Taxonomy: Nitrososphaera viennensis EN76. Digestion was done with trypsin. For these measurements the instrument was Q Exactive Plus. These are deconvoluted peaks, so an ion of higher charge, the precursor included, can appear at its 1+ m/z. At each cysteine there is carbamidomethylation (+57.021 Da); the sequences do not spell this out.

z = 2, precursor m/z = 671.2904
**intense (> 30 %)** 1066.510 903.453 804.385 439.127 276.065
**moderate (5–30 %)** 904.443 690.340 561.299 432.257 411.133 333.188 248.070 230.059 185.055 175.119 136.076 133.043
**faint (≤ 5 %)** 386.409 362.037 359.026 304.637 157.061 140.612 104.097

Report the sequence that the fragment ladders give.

The precursor ion at m/z 671.2904 carries charge 2+, so its neutral mass is 1340.566 Da.

y series from the C-terminal end, starting value H2O + H+ (19.018):
y1 175.119: +156.101 = R
y3 333.188: +158.069 = possibly A + S, or G + T (order not shown)
y4 432.257: +99.069 = V
y5 561.299: +129.042 = E
y6 690.340: +129.041 = E
y7 804.385: +114.045 = N
y8 903.453: +99.068 = V
y9 1066.510: +163.057 = Y
The gap from the last y ion to the whole peptide (MH+) is 275.06, which corresponds to possibly C(+57.02) + D (order not shown)

b series (read from the N-terminus; start 1.007, a proton):
b2 276.065: +275.058 = possibly C(+57.02) + D (order not shown)
b3 439.127: +163.062 = Y

What the steps support is [275.058 Da]YVNEEV[158.069 Da]R; they leave the rest open.

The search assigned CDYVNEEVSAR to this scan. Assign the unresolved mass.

C[Carbamidomethyl]D accounts for the 275.058 gap (calc. 275.058).
SA accounts for the 158.069 gap (calc. 158.069).
Its calculated mass is 1340.567 Da, and the precursor gives 1340.566.

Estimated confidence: 99%
Identified fragments: {"a1+": 133.04, "immonium Y": 136.08, "y1+": 175.12, "a2+": 248.07, "b2+": 276.07, "y3+": 333.19, "a3+": 411.13, "y4+": 432.26, "b3+": 439.13, "y5+": 561.30, "y6+": 690.34, "y7+": 804.39, "y8+": 903.45, "y9+": 1066.51}